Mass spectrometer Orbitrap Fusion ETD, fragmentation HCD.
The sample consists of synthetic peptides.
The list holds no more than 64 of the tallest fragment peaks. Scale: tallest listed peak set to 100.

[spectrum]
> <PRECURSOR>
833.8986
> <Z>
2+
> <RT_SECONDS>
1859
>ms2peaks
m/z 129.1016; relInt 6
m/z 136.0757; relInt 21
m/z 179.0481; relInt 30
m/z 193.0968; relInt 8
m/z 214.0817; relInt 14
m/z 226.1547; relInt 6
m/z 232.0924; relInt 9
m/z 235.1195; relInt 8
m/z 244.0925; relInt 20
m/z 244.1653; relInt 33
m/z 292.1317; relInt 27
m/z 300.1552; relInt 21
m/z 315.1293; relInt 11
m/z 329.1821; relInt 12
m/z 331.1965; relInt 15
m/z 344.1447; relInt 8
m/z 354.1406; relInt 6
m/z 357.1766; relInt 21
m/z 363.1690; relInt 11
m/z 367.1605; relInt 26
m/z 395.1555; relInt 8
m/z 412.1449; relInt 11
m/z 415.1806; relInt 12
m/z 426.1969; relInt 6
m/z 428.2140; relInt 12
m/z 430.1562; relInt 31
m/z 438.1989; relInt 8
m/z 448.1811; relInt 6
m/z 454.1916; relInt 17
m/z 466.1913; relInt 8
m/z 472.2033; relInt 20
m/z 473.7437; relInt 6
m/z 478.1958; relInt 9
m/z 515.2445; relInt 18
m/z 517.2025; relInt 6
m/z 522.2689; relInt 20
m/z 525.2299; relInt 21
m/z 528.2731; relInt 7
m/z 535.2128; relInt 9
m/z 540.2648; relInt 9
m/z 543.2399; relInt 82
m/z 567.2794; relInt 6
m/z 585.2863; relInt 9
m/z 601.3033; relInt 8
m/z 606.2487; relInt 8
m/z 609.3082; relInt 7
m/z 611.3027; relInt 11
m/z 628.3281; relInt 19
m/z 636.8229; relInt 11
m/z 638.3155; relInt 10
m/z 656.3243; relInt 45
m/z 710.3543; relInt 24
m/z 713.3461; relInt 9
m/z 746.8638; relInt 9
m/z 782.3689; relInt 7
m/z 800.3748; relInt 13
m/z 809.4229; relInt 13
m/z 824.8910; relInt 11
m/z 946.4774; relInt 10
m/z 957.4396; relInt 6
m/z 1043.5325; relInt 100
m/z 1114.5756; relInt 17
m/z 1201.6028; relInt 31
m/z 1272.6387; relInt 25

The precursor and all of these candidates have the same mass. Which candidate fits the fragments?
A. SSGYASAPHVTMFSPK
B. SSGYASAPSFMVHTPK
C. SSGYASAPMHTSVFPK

Candidate A: SSGYASAPHVTMFSPK. Matched ions (b and y): 19 for A, 14 for B and 14 for C.

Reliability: 0.99
Interpreted peaks:
  129.1016 y1-H2O
  136.0757 imm Y
  214.0817 b3-H2O
  226.1547 y2-H2O
  232.0924 b3
  235.1195 int PH
  244.1653 y2
  292.1317 int GYA
  331.1965 y3
  367.1605 a4
  395.1555 b4
  438.1989 a5
  448.1811 b5-H2O
  466.1913 b5
  473.7437 y8^2
  522.2689 y9^2
  535.2128 b6-H2O
  601.3033 y11^2
  606.2487 b7-H2O
  609.3082 y5
  636.8229 y12^2
  710.3543 y6
  713.3461 int PHVTMF
  746.8638 y14^2
  809.4229 y7
  824.8910 parent-H2O^2
  946.4774 y8
  957.4396 b10
  1043.5325 y9
  1114.5756 y10
  1201.6028 y11
  1272.6387 y12